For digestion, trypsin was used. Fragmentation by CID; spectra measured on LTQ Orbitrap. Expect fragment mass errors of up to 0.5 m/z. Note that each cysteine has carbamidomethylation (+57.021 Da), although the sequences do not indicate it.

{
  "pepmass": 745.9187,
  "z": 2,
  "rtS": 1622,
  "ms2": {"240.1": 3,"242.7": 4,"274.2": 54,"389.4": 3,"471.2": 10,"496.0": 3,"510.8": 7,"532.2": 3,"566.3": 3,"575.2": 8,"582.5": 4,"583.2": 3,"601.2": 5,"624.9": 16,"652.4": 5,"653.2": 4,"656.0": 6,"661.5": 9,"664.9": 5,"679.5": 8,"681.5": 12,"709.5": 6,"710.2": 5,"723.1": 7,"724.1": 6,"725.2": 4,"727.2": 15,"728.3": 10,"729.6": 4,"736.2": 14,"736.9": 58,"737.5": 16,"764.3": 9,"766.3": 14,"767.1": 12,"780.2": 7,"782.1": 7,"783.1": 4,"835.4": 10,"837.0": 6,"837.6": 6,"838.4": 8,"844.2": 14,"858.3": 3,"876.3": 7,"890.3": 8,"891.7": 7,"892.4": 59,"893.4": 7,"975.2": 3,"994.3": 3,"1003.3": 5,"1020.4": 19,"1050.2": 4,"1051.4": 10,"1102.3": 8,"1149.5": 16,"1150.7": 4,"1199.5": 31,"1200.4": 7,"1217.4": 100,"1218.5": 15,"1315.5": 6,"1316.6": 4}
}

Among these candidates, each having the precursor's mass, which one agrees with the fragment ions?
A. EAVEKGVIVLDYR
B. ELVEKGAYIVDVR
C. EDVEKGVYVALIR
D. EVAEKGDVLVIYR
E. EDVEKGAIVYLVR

B, that is, ELVEKGAYIVDVR.

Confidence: 99%
Peak annotations: 274.2 -> y_2, 471.2 -> b_4, 510.8 -> y_9^2, 575.2 -> y_10^2, 583.2 -> y_5-H2O, 601.2 -> y_5, 624.9 -> y_11^2, 681.5 -> y_12^2, 710.2 -> b_7-NH3, 727.2 -> b_7, 736.9 -> parent-H2O^2, 764.3 -> y_6, 835.4 -> y_7, 890.3 -> b_8, 892.4 -> y_8, 893.4 -> y_8 13C, 1020.4 -> y_9, 1149.5 -> y_10, 1199.5 -> b_11-H2O, 1217.4 -> b_11, 1218.5 -> b_11 13C, 1316.6 -> b_12